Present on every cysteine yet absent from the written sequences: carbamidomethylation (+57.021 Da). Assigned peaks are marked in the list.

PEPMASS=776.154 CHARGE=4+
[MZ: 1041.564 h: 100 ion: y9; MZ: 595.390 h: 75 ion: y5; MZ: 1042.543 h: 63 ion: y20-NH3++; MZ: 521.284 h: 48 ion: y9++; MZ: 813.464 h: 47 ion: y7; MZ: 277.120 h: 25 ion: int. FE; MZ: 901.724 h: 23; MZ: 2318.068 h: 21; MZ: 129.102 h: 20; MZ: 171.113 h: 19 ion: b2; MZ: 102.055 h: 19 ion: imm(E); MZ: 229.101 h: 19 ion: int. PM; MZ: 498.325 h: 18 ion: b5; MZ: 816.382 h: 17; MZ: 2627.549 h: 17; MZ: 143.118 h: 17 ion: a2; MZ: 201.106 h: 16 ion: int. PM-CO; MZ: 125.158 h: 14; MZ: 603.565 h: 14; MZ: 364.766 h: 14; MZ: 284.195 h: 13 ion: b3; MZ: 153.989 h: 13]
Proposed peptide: AVLTIDETGTEAAAATVFEAVPMSMPPILR - 0.60; another sequence or form - 0.40
Neutral mass: 3100.587 Da

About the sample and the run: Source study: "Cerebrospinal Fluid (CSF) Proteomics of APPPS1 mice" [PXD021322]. Origin (species): Mus musculus. The proteins underwent trypsin digestion. Recorded with HCD fragmentation (instrument: Q Exactive).